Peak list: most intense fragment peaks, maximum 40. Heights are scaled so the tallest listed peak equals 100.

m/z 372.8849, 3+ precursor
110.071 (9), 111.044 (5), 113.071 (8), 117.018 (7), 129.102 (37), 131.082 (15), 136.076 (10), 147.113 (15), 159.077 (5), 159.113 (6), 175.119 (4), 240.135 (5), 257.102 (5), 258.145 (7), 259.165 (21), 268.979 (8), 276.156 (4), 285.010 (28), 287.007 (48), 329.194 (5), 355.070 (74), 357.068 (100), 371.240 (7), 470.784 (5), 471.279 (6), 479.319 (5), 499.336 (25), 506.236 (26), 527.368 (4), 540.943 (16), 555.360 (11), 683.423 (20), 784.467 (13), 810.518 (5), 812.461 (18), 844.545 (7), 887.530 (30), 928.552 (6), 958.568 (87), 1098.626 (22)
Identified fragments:
147.113 y1
276.156 y2
887.530 y7
958.568 y8
159.077 b2
129.102 y1-H2O
258.145 y2-H2O
470.784 y8-H2O^2
471.279 y8-NH3^2
131.082 a2
329.194 ATR internal
371.240 TRI internal
Possible peptides:
  GTATRILQEK (0.90)
Calculated mass: 1115.6299 Da | Share of listed intensity explained: 30% | Bonds covered: 4 of 9 | Taxon: Homo sapiens | Order not shown by the fragments: G1-T2, T4-Q8

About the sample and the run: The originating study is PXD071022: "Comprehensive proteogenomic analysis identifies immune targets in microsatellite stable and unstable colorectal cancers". The sample originates from Homo sapiens. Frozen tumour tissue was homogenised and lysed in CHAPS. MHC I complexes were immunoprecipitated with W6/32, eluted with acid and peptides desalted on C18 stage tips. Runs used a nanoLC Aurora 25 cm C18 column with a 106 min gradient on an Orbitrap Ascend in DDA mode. Conditions of this sample: material: primary tumor tissue (colon); clinical group: colorectal adenocarcinoma; extract: HLA class I peptides (W6/32 immunoprecipitation). The samples were not digested with a protease. Instrument: Orbitrap Ascend.